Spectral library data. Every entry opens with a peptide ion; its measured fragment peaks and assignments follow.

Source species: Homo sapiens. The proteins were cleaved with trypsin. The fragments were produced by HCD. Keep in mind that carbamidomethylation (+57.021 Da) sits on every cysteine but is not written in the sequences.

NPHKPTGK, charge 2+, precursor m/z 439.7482
{61.811, 3%}
{70.066, 53%} <immonium P>
{72.082, 32%}
{72.793, 2%}
{84.076, 3%}
{84.081, 48%} <immonium K-NH3>
{84.794, 3%}
{86.097, 3%}
{87.056, 3%} <a1>
{87.079, 4%}
{90.461, 2%}
{100.262, 2%}
{102.055, 4%}
{110.072, 49%} <immonium H>
{112.087, 28%}
{115.086, 4%}
{116.071, 3%}
{127.087, 3%}
{129.103, 50%} <y1-H2O>
{129.113, 5%}
{130.086, 18%} <y1-NH3>
{134.888, 3%}
{136.075, 5%}
{138.066, 4%}
{145.075, 3%}
{147.113, 32%} <y1>
{157.108, 4%}
{158.092, 5%}
{159.113, 4%}
{160.490, 2%}
{166.061, 3%}
{175.119, 100%}
{183.055, 13%}
{186.124, 3%} <y2-H2O>
{187.106, 5%} <y2-NH3>
{195.076, 13%} <b2-NH3>
{204.134, 16%} <y2>
{221.103, 3%}
{234.120, 3%}
{235.118, 4%}
{248.113, 14%}
{249.098, 18%}
{266.127, 8%}
{266.161, 15%}
{269.895, 13%}
{305.179, 3%} <y3>
{326.148, 3%}
{331.152, 4%} <b3-H2O>
{334.197, 11%} <y6++>
{340.868, 5%}
{345.872, 13%}
{362.194, 3%}
{363.178, 6%}
{402.235, 31%} <y4>
{405.201, 21%}
{406.183, 16%}
{411.170, 3%}
{422.226, 40%}
{423.210, 16%}
{460.230, 3%} <b4-NH3>
{530.328, 13%} <y5>
{539.281, 5%}
{667.394, 3%} <y6>
{761.365, 4%}
Estimated confidence: high

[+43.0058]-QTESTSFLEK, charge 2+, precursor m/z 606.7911
{101.071, 33%} <immonium Q>
{102.055, 17%} <immonium E>
{104.053, 64%}
{115.087, 8%}
{120.081, 17%} <immonium F>
{129.066, 14%}
{129.102, 23%} <y1-H2O>
{130.086, 12%} <y1-NH3>
{136.075, 14%}
{136.090, 9%}
{137.117, 9%}
{144.077, 40%} <a1>
{147.113, 41%} <y1>
{155.127, 11%}
{157.097, 10%}
{172.072, 87%} <b1>
{173.056, 7%}
{175.119, 8%}
{185.128, 23%}
{195.077, 30%}
{203.121, 8%}
{210.088, 8%}
{212.103, 21%}
{214.119, 8%}
{226.119, 9%}
{238.082, 29%}
{252.180, 7%}
{255.108, 15%} <b2-H2O>
{256.093, 17%} <b2-NH3>
{256.166, 13%}
{258.145, 15%} <y2-H2O>
{262.085, 12%}
{263.106, 10%}
{273.119, 15%} <b2>
{276.155, 26%} <y2>
{290.081, 64%}
{292.132, 7%}
{296.124, 8%}
{324.119, 8%}
{339.130, 18%}
{344.164, 10%}
{367.125, 17%}
{389.149, 29%}
{389.240, 16%} <y3>
{446.171, 31%}
{457.250, 15%}
{512.253, 20%} <y9-H2O++>
{536.308, 13%} <y4>
{558.764, 10%}
{567.278, 30%}
{576.283, 20%}
{585.310, 9%}
{589.270, 16%}
{623.341, 29%} <y5>
{656.346, 43%}
{724.388, 30%} <y6>
{769.428, 15%}
{811.420, 90%} <y7>
{825.451, 11%}
{826.451, 100%}
{925.521, 19%}
{940.461, 24%} <y8>
{966.445, 20%}
{1041.510, 67%} <y9>
Estimated confidence: high

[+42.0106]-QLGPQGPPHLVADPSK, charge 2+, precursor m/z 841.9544
{119.082, 3%}
{128.662, 2%}
{129.103, 5%} <y1-H2O>
{143.082, 2%} <a1>
{147.114, 5%} <y1>
{150.770, 2%}
{155.387, 2%}
{156.710, 2%}
{171.078, 40%} <b1>
{197.641, 3%}
{226.120, 13%} <int. PQ>
{230.115, 5%}
{234.147, 13%} <y2>
{256.694, 3%}
{272.972, 6%}
{283.142, 16%} <int. GPQ>
{284.162, 13%} <b2>
{294.954, 20%}
{313.190, 7%} <a3>
{331.200, 100%} <y3>
{340.164, 4%} <int. GPQG>
{341.184, 15%} <b3>
{368.233, 4%}
{396.226, 5%} <int. LGPQ>
{406.664, 6%}
{406.708, 4%}
{446.224, 11%} <y4>
{453.250, 4%}
{517.267, 16%} <y5>
{530.798, 4%} <y10++>
{614.330, 5%} <y12-H2O++>
{614.825, 5%} <y12-NH3++>
{616.337, 6%} <y6>
{623.326, 12%} <b6>
{654.342, 6%}
{671.858, 25%} <y13++>
{672.365, 28%} <y13++ iso1>
{677.742, 18%}
{700.373, 32%} <y14++>
{729.427, 5%} <y7>
{730.392, 18%}
{756.916, 27%} <y15++>
{787.410, 12%}
{824.439, 6%}
{824.935, 13%}
{832.950, 6%} <precursor-H2O++>
{833.444, 14%} <precursor-NH3++>
{833.935, 8%}
{963.533, 6%} <y9>
{1012.520, 14%}
{1013.545, 6%}
{1060.599, 33%} <y10>
{1069.557, 7%}
{1080.454, 5%}
{1117.595, 40%} <y11>
{1118.616, 19%}
{1342.716, 14%} <y13>
{1352.710, 29%} <b13>
{1399.739, 6%} <y14>
{1401.739, 8%}
Estimated confidence: high

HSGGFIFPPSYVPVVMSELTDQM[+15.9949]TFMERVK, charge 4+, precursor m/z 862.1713
{110.072, 15%} <immonium H>
{120.081, 65%} <immonium F>
{129.102, 5%} <y1-H2O>
{136.076, 34%} <immonium Y>
{147.112, 6%} <y1>
{169.133, 23%} <int. VP-CO>
{171.149, 5%}
{185.092, 5%} <int. PS>
{197.128, 29%} <int. VP>
{225.098, 11%} <b2>
{244.165, 5%}
{264.134, 16%} <int. PPS-H2O>
{282.145, 10%} <int. PPS>
{296.197, 19%} <int. VPV>
{348.156, 10%} <int. PSY>
{349.153, 5%} <int. SGGF>
{399.200, 6%}
{402.281, 8%} <y3>
{417.214, 7%} <int. VVMS>
{419.230, 8%}
{422.210, 6%} <b8++>
{427.191, 9%}
{445.207, 10%} <int. PPSY>
{447.225, 7%} <int. PSYV>
{458.215, 9%} <a5>
{486.208, 21%} <b5>
{516.283, 9%}
{531.326, 5%} <y4>
{544.277, 19%} <int. PPSYV>
{571.299, 14%} <a6>
{581.284, 8%} <b6-H2O>
{599.293, 57%} <b6>
{633.280, 7%}
{643.313, 5%} <int. PVVMSE>
{662.366, 7%} <y5>
{701.346, 7%}
{718.367, 22%} <a7>
{720.361, 7%}
{728.348, 12%} <b7-H2O>
{746.361, 100%} <b7>
{809.419, 6%}
{839.460, 7%}
{866.411, 7%}
{879.436, 6%}
{879.774, 13%}
{900.775, 28%} <y23+++>
{910.482, 7%} <y7>
{931.427, 7%} <y15++>
{972.470, 6%}
{980.963, 10%} <y16++>
{981.463, 16%} <y16++ iso1>
{1009.488, 10%} <b10-H2O>
{1027.500, 6%} <b10>
{1047.025, 17%} <y18-CH4SO++>
{1079.024, 47%} <y18++>
{1185.576, 8%} <y9>
{1186.576, 9%} <b22-NH3++>
{1190.558, 10%} <b11>
{1289.640, 9%} <b12>
{1300.604, 5%} <y10>
{1302.139, 8%} <y22++>
{1302.634, 17%} <y22++ iso1>
{1350.668, 5%} <y23++>
{1401.650, 5%} <y11>
Estimated confidence: high